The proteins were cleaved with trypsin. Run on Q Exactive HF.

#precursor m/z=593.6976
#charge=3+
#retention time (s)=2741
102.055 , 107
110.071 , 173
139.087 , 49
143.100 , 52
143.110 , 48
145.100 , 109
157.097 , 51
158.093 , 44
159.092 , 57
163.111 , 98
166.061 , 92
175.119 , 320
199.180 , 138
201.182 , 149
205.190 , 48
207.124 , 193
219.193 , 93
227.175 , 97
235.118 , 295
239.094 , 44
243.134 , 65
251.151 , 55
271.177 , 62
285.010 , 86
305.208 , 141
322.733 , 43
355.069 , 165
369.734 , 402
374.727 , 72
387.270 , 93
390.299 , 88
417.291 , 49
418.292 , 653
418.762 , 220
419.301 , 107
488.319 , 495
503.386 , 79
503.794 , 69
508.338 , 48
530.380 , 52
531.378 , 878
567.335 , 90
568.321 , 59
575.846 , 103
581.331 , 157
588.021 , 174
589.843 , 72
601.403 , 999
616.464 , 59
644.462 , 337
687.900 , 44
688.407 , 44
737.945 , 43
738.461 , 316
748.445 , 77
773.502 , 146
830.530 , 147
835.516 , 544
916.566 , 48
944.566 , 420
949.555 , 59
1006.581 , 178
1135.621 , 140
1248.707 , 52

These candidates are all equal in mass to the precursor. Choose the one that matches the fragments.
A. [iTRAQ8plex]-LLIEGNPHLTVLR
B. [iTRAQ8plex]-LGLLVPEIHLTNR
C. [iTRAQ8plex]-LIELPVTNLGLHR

A
Ion matches (b and y): 20 for A, 2 for B and 7 for C.

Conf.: 99%
Matched peaks:
- 102.055: immonium E
- 110.071: immonium H
- 158.093: y1-NH3
- 175.119: y1
- 199.180: LI-CO internal
- 207.124: PH-CO internal
- 227.175: LI internal
- 235.118: PH internal
- 243.134: IE internal
- 251.151: HL internal
- 271.177: y2-NH3
- 369.734: y6^2
- 387.270: y3
- 390.299: a1
- 418.292: b1
- 488.319: y4
- 503.386: a2
- 503.794: y9^2
- 531.378: b2
- 568.321: y10^2
- 581.331: b8-NH3^2
- 588.021: parent-NH3^3
- 589.843: b8^2
- 601.403: y5
- 616.464: a3
- 644.462: b3
- 687.900: b10-H2O^2
- 688.407: b10-NH3^2
- 738.461: y6
- 773.502: b4
- 830.530: b5
- 835.516: y7
- 944.566: b6
- 949.555: y8
- 1006.581: y9
- 1135.621: y10
- 1248.707: y11